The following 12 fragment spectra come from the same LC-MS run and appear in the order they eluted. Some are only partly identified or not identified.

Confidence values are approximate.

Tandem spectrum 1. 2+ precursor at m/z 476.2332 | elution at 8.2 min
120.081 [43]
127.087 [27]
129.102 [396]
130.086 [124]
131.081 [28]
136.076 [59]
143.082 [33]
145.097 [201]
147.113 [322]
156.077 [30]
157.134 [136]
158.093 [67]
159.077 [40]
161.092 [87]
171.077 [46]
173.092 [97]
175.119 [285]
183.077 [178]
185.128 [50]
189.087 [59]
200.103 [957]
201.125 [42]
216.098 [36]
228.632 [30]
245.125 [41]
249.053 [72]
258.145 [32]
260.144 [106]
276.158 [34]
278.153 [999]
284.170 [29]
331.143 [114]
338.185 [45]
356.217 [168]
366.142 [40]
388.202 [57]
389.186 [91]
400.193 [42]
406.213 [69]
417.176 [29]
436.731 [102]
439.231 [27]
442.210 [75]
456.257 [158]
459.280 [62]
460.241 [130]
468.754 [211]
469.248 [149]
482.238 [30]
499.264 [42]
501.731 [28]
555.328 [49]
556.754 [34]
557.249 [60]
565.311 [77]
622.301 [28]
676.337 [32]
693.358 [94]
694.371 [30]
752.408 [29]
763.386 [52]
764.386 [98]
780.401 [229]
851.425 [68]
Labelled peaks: 129.102 (y1-H2O), 130.086 (y1-NH3), 147.113 (y1), 161.092 (a2), 171.077 (b2-H2O), 189.087 (b2), 258.145 (y2-H2O), 276.158 (y2), 763.386 (y7)
Possible peptides: {"TSASTDIEK": "90%"}
Modified residues: none | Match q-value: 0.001

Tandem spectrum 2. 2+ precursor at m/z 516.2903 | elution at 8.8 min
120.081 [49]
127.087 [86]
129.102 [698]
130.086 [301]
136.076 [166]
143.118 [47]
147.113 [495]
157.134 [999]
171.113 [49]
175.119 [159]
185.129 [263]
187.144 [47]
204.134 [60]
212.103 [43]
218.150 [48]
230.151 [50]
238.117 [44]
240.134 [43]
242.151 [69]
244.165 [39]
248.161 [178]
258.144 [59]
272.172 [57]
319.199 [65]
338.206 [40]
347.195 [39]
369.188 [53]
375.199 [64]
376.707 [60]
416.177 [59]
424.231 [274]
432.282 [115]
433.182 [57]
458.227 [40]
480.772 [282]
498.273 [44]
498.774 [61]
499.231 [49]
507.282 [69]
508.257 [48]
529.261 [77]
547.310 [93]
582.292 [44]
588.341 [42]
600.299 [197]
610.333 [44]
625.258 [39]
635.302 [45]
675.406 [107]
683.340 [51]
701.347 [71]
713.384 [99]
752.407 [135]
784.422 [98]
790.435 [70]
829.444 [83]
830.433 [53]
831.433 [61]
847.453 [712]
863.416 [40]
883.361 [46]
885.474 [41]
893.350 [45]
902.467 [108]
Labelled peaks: 129.102 (y1-H2O), 130.086 (y1-NH3), 143.118 (int LG-CO), 147.113 (y1), 157.134 (a2), 171.113 (int LG), 185.129 (b2), 230.151 (y2-H2O), 242.151 (b3), 248.161 (y2), 319.199 (y3), 338.206 (y6++), 416.177 (int GDKD), 424.231 (y8++), 432.282 (y4), 480.772 (y9++), 507.282 (prec-H2O++), 547.310 (y5), 582.292 (b6-H2O), 600.299 (b6), 675.406 (y6), 713.384 (b7), 784.422 (b8), 790.435 (y7), 829.444 (y8-H2O), 830.433 (y8-NH3), 847.453 (y8), 885.474 (b9)
Possible peptides: {"ALGDKDLATK": "99%"}
Modified residues: none | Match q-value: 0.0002

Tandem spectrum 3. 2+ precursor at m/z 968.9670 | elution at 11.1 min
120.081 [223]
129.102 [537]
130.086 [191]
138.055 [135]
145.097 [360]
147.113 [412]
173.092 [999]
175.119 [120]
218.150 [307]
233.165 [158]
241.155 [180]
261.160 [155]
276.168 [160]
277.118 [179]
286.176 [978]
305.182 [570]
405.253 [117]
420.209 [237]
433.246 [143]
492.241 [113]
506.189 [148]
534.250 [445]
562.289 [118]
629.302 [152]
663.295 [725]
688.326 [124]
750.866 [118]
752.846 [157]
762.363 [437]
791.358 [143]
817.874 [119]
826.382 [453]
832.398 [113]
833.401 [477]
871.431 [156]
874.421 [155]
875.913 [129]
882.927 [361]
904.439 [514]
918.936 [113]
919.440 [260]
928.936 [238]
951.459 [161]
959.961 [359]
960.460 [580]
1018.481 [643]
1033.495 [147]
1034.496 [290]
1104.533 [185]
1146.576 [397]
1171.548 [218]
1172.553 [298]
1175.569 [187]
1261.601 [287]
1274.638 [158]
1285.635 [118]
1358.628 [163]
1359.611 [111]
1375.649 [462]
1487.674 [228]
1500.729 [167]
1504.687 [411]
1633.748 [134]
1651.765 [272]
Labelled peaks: 120.081 (imm. F), 129.102 (y1-H2O), 130.086 (y1-NH3), 145.097 (a2), 147.113 (y1), 173.092 (b2), 218.150 (y2), 233.165 (int LF-CO), 261.160 (int LF), 277.118 (int FE), 286.176 (b3), 305.182 (y3), 420.209 (y4), 433.246 (b4), 506.189 (int FEND), 534.250 (y5), 562.289 (b5), 663.295 (y6), 688.326 (y13++), 752.846 (y14++), 762.363 (y7), 791.358 (b7), 817.874 (y15-NH3++), 826.382 (y15++), 833.401 (y8), 882.927 (y16++), 904.439 (y9), 959.961 (prec-H2O++), 960.460 (prec-NH3++), 1018.481 (y10), 1033.495 (b9), 1104.533 (b10), 1146.576 (y11), 1175.569 (b11), 1261.601 (y12), 1274.638 (b12), 1358.628 (y13-NH3), 1375.649 (y13), 1487.674 (y14-NH3), 1504.687 (y14), 1633.748 (y15-H2O), 1651.765 (y15)
Possible peptides: {"TALFENDKNAAVENDSAK": "99%"}
Modified residues: none | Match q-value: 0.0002

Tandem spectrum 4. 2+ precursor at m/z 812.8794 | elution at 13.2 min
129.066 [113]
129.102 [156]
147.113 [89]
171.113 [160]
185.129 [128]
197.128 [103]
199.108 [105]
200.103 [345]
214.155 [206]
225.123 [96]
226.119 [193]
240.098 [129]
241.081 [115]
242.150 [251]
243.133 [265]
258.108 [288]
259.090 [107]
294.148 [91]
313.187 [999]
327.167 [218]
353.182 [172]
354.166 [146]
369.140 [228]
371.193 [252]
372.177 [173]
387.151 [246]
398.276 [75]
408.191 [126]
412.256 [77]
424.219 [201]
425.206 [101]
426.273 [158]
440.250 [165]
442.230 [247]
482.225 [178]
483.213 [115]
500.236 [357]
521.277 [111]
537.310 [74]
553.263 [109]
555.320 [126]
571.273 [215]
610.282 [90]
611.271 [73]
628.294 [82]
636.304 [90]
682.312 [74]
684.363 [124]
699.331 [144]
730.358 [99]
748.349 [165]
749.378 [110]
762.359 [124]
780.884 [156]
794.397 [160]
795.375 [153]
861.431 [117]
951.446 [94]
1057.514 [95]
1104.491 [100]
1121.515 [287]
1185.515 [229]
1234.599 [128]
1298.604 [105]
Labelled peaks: 129.102 (y1-H2O), 147.113 (y1), 171.113 (a2), 199.108 (b2), 294.148 (y2), 327.167 (b3), 408.191 (y3), 412.256 (a4), 440.250 (b4), 521.277 (y4), 636.304 (y5), 730.358 (y13-CH4SO++), 762.359 (y13++), 780.884 (prec-CH4SO++), 951.446 (y8), 1104.491 (b10), 1121.515 (y10-CH4SO), 1185.515 (y10), 1234.599 (y11-CH4SO), 1298.604 (y11)
Possible peptides: {"TPQISM[+15.9949]SDIDLNM[+15.9949]K": "99%"}
Modified residues: oxidation on M6 and oxidation on M13 | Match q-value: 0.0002

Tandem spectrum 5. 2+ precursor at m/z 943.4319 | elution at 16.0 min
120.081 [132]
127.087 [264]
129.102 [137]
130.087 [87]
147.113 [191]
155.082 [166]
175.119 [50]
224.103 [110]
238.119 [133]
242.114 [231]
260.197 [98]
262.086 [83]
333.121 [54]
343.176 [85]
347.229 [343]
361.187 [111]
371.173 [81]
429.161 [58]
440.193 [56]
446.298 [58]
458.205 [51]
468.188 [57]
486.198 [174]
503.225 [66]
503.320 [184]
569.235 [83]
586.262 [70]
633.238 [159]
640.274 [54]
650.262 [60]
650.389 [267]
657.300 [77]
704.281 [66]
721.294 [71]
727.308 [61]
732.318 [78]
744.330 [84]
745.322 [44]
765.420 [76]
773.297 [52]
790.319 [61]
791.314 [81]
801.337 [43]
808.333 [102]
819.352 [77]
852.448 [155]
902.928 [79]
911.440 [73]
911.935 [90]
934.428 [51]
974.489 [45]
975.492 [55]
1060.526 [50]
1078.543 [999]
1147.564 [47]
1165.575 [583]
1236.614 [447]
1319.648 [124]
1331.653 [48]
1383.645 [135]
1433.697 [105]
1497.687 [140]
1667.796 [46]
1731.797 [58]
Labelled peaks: 120.081 (imm. F), 127.087 (a2), 129.102 (y1-H2O), 130.087 (y1-NH3), 147.113 (y1), 155.082 (b2), 224.103 (b3-H2O), 242.114 (b3), 260.197 (y2), 262.086 (int NM[+15.9949]), 333.121 (int NM[+15.9949]A), 347.229 (y3), 371.173 (b4-H2O), 429.161 (int PESD), 446.298 (y4), 486.198 (b5-NH3), 503.225 (b5), 503.320 (y5), 586.262 (b6-CH4SO), 633.238 (b6-NH3), 650.262 (b6), 650.389 (y6), 657.300 (b7-CH4SO), 721.294 (b7), 744.330 (b8-CH4SO), 765.420 (y7), 790.319 (b8-H2O), 808.333 (b8), 852.448 (y8), 911.440 (prec-CH4SO++), 911.935 (prec-CH4SO++ iso1), 934.428 (prec-H2O++), 1060.526 (y10-H2O), 1078.543 (y10), 1147.564 (y11-H2O), 1165.575 (y11), 1236.614 (y12), 1319.648 (y13-CH4SO), 1383.645 (y13), 1433.697 (y14-CH4SO), 1497.687 (y14), 1667.796 (y16-CH4SO), 1731.797 (y16)
Possible peptides: {"GPSFNM[+15.9949]ASPESDFGVSLK": "99%"}
Modified residues: oxidation on M6 | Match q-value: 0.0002

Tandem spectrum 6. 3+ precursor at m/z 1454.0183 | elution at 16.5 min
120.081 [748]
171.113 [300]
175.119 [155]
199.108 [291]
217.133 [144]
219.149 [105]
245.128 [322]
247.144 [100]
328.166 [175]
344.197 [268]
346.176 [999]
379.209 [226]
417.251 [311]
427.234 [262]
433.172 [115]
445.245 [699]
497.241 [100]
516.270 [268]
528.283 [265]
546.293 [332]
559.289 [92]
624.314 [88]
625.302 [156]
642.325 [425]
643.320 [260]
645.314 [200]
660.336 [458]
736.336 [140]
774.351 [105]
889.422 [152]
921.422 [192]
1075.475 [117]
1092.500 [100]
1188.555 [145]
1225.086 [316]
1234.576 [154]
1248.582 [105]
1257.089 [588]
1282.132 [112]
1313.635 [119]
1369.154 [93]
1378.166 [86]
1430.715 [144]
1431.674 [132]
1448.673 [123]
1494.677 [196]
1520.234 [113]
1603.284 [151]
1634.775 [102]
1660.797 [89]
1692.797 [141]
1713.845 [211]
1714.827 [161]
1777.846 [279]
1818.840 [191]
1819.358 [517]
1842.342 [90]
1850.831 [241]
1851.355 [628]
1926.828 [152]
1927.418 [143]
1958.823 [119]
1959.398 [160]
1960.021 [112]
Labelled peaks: 120.081 (imm. F), 171.113 (a2), 175.119 (y1), 199.108 (b2), 217.133 (int PF-CO), 219.149 (int FV-CO), 245.128 (int PF), 247.144 (int FV), 328.166 (b3-H2O), 344.197 (int PFV), 346.176 (b3), 379.209 (y3), 417.251 (a4), 427.234 (b4-H2O), 433.172 (int PGYD), 445.245 (b4), 516.270 (y4), 528.283 (b5-H2O), 546.293 (b5), 559.289 (int PFVTN), 642.325 (b6-H2O), 645.314 (y5), 660.336 (b6), 774.351 (y6), 889.422 (y15++), 921.422 (y7), 1075.475 (b10-NH3), 1092.500 (b10), 1225.086 (y22-CH4SO++), 1248.582 (y22-NH3++), 1257.089 (y22++), 1313.635 (y23++), 1369.154 (y24-NH3++), 1494.677 (y12), 1634.775 (y29++), 1713.845 (y15-CH4SO), 1777.846 (y15), 1842.342 (y33-NH3++)
Possible peptides: {"TPFVTNPGYDTENGIQLPGTSHQQPSVGQQM[+15.9949]IFEEHGFR": "90%"}
Modified residues: oxidation on M31 | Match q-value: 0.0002

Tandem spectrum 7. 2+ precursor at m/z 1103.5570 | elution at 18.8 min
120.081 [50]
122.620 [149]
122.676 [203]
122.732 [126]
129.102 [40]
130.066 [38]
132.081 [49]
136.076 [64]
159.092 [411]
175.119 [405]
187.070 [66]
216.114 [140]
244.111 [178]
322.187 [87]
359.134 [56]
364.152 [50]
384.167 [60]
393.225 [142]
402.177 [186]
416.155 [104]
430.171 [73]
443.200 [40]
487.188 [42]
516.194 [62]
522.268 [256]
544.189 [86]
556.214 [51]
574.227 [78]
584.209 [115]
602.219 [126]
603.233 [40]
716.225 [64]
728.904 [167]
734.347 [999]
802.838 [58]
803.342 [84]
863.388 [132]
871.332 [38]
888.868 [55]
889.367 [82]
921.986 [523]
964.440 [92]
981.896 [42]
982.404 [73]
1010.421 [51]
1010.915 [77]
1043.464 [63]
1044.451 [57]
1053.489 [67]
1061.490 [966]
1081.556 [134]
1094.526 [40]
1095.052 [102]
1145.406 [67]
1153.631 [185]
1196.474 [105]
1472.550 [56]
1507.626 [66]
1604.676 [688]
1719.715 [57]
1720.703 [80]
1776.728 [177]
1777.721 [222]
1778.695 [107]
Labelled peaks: 120.081 (imm. F), 159.092 (imm. W), 175.119 (y1), 364.152 (b3), 728.904 (y12++), 921.986 (y15++), 1053.489 (b8), 1095.052 (prec-NH3++), 1153.631 (y10)
Possible peptides: {"TFDWAEFRPIQQALAQER": "60%"}

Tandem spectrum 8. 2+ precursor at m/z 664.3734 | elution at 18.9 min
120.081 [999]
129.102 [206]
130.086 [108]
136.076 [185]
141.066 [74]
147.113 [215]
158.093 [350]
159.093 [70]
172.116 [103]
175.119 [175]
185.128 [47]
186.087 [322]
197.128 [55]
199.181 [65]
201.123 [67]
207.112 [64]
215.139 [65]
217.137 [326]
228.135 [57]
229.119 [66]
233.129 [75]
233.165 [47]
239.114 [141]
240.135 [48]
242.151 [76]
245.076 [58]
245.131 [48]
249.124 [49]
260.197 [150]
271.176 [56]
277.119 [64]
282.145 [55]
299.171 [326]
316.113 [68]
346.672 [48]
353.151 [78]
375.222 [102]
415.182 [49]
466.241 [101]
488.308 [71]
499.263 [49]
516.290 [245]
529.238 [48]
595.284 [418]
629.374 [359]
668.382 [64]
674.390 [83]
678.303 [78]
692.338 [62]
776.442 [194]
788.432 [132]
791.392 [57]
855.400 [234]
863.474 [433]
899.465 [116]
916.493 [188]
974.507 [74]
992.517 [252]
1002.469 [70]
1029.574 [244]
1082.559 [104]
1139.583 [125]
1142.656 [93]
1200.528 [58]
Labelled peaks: 129.102 (y1-H2O), 130.086 (y1-NH3), 147.113 (y1), 158.093 (a2), 159.093 (imm. W), 186.087 (b2), 260.197 (y2), 271.176 (a3), 282.145 (b3-NH3), 299.171 (b3), 375.222 (y3), 488.308 (y4), 529.238 (int NWLD), 674.390 (y5), 788.432 (y6), 899.465 (y7-NH3), 916.493 (y7), 1029.574 (y8), 1142.656 (y9)
Possible peptides: {"NALLQNWLDIK": "99%"}
Modified residues: none | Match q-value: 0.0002
Further peaks fit a co-eluting peptide: THNLEPYFESFINNLR [z=3] - 175.119 (y1), 239.114 (b2), 466.241 (b4), 516.290 (y4), 595.284 (b5), 629.374 (y5), 692.338 (b6), 776.442 (y6), 855.400 (b7), 863.474 (y7), 992.517 (y8), 1002.469 (b8), 1139.583 (y9)

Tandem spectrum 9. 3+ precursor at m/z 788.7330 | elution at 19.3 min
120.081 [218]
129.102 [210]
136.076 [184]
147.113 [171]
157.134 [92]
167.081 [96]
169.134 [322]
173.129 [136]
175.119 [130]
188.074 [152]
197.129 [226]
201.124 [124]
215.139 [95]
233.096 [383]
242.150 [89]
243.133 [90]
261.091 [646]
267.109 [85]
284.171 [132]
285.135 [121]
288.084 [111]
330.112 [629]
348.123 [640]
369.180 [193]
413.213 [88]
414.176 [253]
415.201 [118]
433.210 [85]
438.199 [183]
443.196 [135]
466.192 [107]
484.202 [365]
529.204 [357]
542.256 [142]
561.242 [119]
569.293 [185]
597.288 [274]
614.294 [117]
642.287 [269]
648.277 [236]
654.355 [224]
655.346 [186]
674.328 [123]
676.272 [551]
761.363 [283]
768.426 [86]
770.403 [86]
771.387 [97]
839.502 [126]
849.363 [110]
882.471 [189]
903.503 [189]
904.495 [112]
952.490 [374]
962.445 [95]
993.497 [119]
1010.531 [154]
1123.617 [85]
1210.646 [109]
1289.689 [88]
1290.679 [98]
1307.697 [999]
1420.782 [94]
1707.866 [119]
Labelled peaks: 129.102 (y1-H2O), 147.113 (y1), 169.134 (int PV-CO), 173.129 (int SL-CO), 197.129 (int PV), 201.124 (int SL), 215.139 (int LE-CO), 233.096 (a2), 242.150 (int LQ), 243.133 (int LE), 261.091 (b2), 267.109 (int EH), 284.171 (y2), 288.084 (int GDD), 330.112 (b3-H2O), 348.123 (b3), 369.180 (int PVGD), 413.213 (y3), 443.196 (b4-H2O), 484.202 (int PVGDD), 542.256 (y4), 597.288 (int PVGDDL), 654.355 (y11++), 655.346 (y5), 768.426 (y6), 882.471 (y7), 952.490 (y17++), 993.497 (y8-NH3), 1010.531 (y8), 1123.617 (y9), 1210.646 (y10), 1289.689 (y11-H2O), 1290.679 (y11-NH3), 1307.697 (y11), 1420.782 (y12), 1707.866 (y15)
Possible peptides: {"MESLPVGDDLPSLQNLLEEHK": "99%"}
Modified residues: none | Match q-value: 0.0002

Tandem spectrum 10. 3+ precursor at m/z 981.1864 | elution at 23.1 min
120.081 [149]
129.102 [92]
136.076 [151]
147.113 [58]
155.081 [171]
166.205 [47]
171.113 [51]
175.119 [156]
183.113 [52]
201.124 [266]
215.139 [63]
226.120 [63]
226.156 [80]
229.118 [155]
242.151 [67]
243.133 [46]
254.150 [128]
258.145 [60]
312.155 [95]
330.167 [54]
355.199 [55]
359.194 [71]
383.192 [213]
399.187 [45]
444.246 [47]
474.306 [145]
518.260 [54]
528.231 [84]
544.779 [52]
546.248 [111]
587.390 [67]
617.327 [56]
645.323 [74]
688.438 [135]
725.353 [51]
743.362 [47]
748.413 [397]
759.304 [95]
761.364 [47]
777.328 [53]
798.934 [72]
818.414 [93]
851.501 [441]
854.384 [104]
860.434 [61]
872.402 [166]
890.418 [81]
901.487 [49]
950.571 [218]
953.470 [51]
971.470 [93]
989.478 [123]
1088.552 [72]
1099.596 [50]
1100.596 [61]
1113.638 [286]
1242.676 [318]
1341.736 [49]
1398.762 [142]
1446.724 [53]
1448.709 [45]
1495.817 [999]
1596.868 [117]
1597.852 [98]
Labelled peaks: 136.076 (imm. Y), 155.081 (int PG), 171.113 (int GL), 175.119 (y1), 201.124 (a2), 215.139 (int LT), 229.118 (b2), 254.150 (int PGV), 258.145 (int GSI), 312.155 (b3-H2O), 330.167 (b3), 355.199 (int TPGV), 359.194 (int SGLT), 383.192 (int PGVE), 399.187 (b4-H2O), 474.306 (y4), 528.231 (b5-H2O), 546.248 (b5), 587.390 (y5), 645.323 (int PGVEYV), 688.438 (y6), 748.413 (y13++), 777.328 (b8), 798.934 (y14++), 851.501 (y7), 872.402 (b9-H2O), 890.418 (b9), 950.571 (y8), 971.470 (b10-H2O), 989.478 (b10), 1088.552 (b11), 1113.638 (y9), 1242.676 (y10), 1341.736 (y11), 1398.762 (y12), 1446.724 (b15), 1495.817 (y13), 1596.868 (y14)
Possible peptides: {"EVTSESGSIVVSGLTPGVEYVYTISVLR": "99%"}
Modified residues: none | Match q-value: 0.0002

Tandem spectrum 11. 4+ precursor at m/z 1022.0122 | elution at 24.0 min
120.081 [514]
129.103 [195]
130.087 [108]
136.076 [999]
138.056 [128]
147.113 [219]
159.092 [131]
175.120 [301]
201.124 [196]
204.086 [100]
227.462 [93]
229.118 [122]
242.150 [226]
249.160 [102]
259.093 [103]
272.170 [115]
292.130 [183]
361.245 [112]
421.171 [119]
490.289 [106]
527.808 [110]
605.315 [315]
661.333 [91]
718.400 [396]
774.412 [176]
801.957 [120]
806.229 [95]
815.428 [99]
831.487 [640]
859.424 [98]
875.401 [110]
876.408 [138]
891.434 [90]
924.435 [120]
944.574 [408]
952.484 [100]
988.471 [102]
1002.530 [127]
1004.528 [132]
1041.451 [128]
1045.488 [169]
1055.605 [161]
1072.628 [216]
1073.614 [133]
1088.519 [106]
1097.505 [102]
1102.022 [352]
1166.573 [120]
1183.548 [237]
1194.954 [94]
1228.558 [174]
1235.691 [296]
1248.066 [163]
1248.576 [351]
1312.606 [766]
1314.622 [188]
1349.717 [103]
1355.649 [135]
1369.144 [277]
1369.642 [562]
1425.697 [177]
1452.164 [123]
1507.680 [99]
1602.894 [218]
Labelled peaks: 120.081 (imm. F), 129.103 (y1-H2O), 130.087 (y1-NH3), 136.076 (imm. Y), 147.113 (y1), 201.124 (int VE-CO), 229.118 (int VE), 242.150 (int QI), 259.093 (int EE), 292.130 (int YQ), 361.245 (y3), 421.171 (b3), 490.289 (y4), 527.808 (y9-H2O++), 605.315 (y5), 718.400 (y6), 831.487 (y7), 875.401 (b21+++), 944.574 (y8), 988.471 (b16++), 1045.488 (b17++), 1055.605 (y9-NH3), 1072.628 (y9), 1102.022 (b18++), 1183.548 (b19++), 1235.691 (y10), 1248.066 (b20++), 1248.576 (b20++ iso1), 1312.606 (b21++), 1369.144 (b22++), 1369.642 (b22++ iso1), 1425.697 (b23++)
Possible peptides: {"YEQFIFADHTNMIHVENIYEEILYQILLDETLK": "98%"}
Modified residues: none | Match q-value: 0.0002

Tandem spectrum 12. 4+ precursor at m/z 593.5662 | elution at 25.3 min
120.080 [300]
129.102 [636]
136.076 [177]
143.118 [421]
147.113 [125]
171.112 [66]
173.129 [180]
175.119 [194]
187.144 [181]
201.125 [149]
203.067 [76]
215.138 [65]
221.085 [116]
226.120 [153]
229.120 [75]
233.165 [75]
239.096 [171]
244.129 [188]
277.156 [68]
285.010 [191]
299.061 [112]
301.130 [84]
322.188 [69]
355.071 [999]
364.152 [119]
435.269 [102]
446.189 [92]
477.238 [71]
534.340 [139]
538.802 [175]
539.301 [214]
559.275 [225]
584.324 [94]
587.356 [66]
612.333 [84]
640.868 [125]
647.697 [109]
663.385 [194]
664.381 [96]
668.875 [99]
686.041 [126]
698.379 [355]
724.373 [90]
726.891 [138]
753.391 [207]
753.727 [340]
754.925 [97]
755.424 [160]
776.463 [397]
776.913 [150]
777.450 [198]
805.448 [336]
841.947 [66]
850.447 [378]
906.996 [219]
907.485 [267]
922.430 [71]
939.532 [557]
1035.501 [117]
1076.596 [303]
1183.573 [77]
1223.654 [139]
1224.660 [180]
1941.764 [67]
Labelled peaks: 120.080 (imm. F), 136.076 (imm. Y), 173.129 (a2), 175.119 (y1), 201.125 (b2), 203.067 (int SD), 229.120 (int DI), 244.129 (int DK), 277.156 (int YL), 301.130 (int HY), 322.188 (y2), 364.152 (int FTD), 435.269 (y3), 446.189 (int SDDK), 477.238 (int IFTD), 534.340 (y4), 538.802 (y8++), 539.301 (y8++ iso1), 559.275 (b5), 612.333 (y9++), 647.697 (y15+++), 663.385 (y5), 668.875 (y10++), 686.041 (y16+++), 724.373 (y17+++), 753.391 (y18+++), 753.727 (y18+++ iso1), 776.463 (y6), 776.913 (y12++), 841.947 (y13-NH3++), 850.447 (y13++), 906.996 (y14++), 939.532 (y7), 1035.501 (b9), 1076.596 (y8), 1223.654 (y9), 1224.660 (y9 iso1)
Possible peptides: {"ISDDKIFTDIFHYLEVLFR": "99%"}
Modified residues: none | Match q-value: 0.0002

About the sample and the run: Single run from the rat cardiomyoblast cell line H9c2, labelled GA. Proteins were proteolysed with trypsin. Fragment ions were generated by HCD.